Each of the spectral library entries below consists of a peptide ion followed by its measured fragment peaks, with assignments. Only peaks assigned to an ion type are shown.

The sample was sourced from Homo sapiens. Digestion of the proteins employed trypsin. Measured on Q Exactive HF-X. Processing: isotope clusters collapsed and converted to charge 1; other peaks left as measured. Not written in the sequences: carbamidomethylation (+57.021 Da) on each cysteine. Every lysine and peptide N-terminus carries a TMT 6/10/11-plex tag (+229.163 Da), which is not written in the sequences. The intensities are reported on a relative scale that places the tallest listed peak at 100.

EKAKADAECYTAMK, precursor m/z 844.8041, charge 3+
(2532.404, 100%) (p)
(2174.195, 2%) (y13)
(2157.132, 2%) (b13)
(2026.092, 5%) (b12)
(2008.086, 1%) (b12-H2O)
(1955.055, 4%) (b11)
(1937.047, 2%) (b11-H2O)
(1927.058, 2%) (a11)
(1854.010, 3%) (b10)
(1826.013, 4%) (a10)
(1690.945, 3%) (b9)
(1662.949, 3%) (a9)
(1530.913, 7%) (b8)
(1502.919, 3%) (a8)
(1401.870, 2%) (b7)
(1388.641, 2%) (y10)
(1330.833, 37%) (b6)
(1317.604, 2%) (y9)
(1215.807, 2%) (b5)
(1202.576, 10%) (y8)
(1187.810, 2%) (a5)
(1144.768, 4%) (b4)
(1131.540, 1%) (y7)
(1116.773, 1%) (a4)
(1002.497, 3%) (y6)
(842.467, 3%) (y5)
(716.473, 2%) (b2)
(679.402, 6%) (y4)
(578.354, 6%) (y3)
(507.317, 6%) (y2)
(376.276, 8%) (y1)
(359.214, 2%) (b1)
(230.171, 20%) (whole tag)
Estimated probability: 99%

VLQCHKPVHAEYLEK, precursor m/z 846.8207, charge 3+
(2538.455, 85%) (p)
(2210.222, 10%) (y14)
(2163.185, 6%) (b14)
(2034.142, 4%) (b13)
(1969.078, 4%) (y12)
(1921.063, 8%) (b12)
(1893.061, 5%) (a12)
(1809.047, 4%) (y11)
(1757.994, 15%) (b11)
(1671.987, 9%) (y10)
(1628.952, 7%) (b10)
(1557.914, 17%) (b9)
(1529.919, 10%) (a9)
(1420.853, 17%) (b8)
(1392.859, 16%) (a8)
(1321.785, 7%) (b7)
(1314.729, 36%) (y9)
(1224.732, 51%) (b6)
(1196.738, 23%) (a6)
(1118.608, 23%) (y7)
(981.549, 24%) (y6)
(910.511, 17%) (y5)
(867.472, 13%) (b5)
(839.480, 7%) (a5)
(781.468, 16%) (y4)
(730.415, 11%) (b4)
(702.419, 6%) (b8-NH3^2+)
(697.333, 4%) (PVHAEY internal)
(618.404, 14%) (y3)
(570.383, 13%) (b3)
(534.269, 5%) (PVHAE internal)
(505.320, 16%) (y2)
(442.324, 13%) (b2)
(376.277, 26%) (y1)
(334.189, 4%) (PVH internal)
(329.240, 30%) (b1)
(301.245, 20%) (a1)
(230.171, 100%) (whole tag)
(209.104, 5%) (HA internal)
(110.072, 12%) (imm(H))
Estimated probability: 99%